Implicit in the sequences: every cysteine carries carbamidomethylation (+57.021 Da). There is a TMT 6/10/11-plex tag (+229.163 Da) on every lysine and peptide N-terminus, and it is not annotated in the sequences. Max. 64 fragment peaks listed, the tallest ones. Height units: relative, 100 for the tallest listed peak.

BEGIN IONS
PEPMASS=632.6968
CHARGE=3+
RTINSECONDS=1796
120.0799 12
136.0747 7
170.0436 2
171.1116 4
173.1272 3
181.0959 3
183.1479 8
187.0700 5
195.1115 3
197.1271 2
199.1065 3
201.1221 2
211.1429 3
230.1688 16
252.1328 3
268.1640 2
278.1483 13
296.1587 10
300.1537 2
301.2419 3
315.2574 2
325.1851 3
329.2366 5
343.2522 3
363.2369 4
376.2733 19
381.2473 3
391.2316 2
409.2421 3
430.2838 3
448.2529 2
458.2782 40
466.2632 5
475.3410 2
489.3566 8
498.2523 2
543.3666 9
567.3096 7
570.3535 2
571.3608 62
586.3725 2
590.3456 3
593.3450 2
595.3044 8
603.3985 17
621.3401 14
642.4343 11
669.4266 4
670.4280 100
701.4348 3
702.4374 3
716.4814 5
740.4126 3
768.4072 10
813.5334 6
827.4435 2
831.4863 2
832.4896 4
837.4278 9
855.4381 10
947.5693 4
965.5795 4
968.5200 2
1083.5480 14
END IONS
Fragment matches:
376.2733	y1
489.3566	y2
603.3985	y3
716.4814	y4
813.5334	y5
343.2522	b1
458.2782	b2
621.3401	b3
768.4072	b4
855.4381	b5
968.5200	b6
1083.5480	b7
586.3725	y3-NH3
837.4278	b5-H2O
315.2574	a1
430.2838	a2
593.3450	a3
740.4126	a4
827.4435	a5
325.1851	int PLN
120.0799	F immonium
136.0747	Y immonium
230.1688	intact tag
Leading candidate: IDYFSLDPLNIK
How sure: confident, 99%
Molecular formula: C84[13C]8H144N16[15N]2O24
Mass error: -6.5 ppm
Share of listed intensity explained: 39%
Neutral mass: 1895.069 Da
Order not fixed by the main ion series: none

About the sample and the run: Digestion: trypsin. The data were collected using HCD fragmentation.